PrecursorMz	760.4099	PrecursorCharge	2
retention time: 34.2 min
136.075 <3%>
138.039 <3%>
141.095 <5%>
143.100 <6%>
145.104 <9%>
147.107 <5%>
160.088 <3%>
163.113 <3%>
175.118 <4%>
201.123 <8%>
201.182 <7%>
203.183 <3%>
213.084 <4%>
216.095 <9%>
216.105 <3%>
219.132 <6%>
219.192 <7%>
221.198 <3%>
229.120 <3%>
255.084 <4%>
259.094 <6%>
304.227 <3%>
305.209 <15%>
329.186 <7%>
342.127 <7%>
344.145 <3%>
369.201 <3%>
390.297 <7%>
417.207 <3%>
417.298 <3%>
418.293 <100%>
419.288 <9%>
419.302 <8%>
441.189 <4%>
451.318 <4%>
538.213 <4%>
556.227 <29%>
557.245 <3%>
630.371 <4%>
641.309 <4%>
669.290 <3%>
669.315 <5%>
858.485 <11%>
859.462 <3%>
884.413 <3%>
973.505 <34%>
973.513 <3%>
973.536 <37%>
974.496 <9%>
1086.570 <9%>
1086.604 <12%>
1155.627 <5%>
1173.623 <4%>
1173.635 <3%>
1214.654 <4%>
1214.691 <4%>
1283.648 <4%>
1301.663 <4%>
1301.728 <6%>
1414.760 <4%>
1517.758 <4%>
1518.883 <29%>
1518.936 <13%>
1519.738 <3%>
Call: (itraq8)-IPDEVDISQLS [very high]
PTMs: an iTRAQ 8-plex tag on the N-terminus; Elemental formula: C59[13C]7H110N15[15N]O24; Calculated monoisotopic mass: 1518.8084 Da; Explained intensity: 38%; Backbone bonds with an ion: 8 of 10; Neutral mass: 1518.805 Da; Order taken from the database: P2-D3, E4-V5
Peak annotations: b1 at 418.293, whole tag at 305.209, b7 at 1086.604, b5 at 858.485, y2-H2O at 201.123, internal-PDE at 342.127, y3-H2O at 329.186, a1 at 390.297, y2 at 219.132, b8-H2O at 1155.627, b10 at 1414.760, b3 at 630.371, b9-H2O at 1283.648, b9 at 1301.663, internal-DEV at 344.145, b6 at 973.513, b8 at 1173.635

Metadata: Organism(s): Arachis hypogaea. Protease: trypsin. The peptides were measured on TripleTOF 5600.